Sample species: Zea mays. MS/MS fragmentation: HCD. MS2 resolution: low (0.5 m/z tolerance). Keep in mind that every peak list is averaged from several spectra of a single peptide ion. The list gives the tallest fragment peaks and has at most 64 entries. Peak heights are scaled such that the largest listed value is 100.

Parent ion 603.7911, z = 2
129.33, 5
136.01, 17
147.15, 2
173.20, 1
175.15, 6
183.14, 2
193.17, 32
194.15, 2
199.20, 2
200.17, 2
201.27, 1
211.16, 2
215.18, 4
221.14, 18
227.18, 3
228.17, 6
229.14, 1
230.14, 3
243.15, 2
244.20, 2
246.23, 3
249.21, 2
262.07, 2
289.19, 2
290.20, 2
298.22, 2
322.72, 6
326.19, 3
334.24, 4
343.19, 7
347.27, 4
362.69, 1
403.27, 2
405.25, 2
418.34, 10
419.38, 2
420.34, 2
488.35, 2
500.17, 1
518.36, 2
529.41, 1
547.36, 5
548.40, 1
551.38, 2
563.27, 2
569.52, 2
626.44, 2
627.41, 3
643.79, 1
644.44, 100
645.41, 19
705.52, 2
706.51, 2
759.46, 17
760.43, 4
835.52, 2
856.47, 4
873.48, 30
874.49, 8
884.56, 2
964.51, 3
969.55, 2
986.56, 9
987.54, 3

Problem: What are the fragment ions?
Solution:
175.15 y1 +R
246.23 y2 +A
347.27 y3 +T
418.34 y4 +A
547.36 y5 +E
644.44 y6 +P
322.72 y6 2+
759.46 y7 +D
873.48 y8 +N
986.56 y9 +L
221.14 b2 +GY
334.24 b3 +L
228.17 y2-H2O
626.44 y6-H2O
627.41 y6-NH3
856.47 y8-NH3
969.55 y9-NH3
193.17 a2
136.01 imm Y
419.38 y4 isotope
548.40 y5 isotope
645.41 y6 isotope
760.43 y7 isotope
874.49 y8 isotope
987.54 y9 isotope

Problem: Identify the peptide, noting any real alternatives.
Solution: GYLNDPEATAR
Confidence in the match: 99%

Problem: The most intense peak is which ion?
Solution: The peak at m/z 644.44 is y6: the last 6 residues (PEATAR), charge 1+.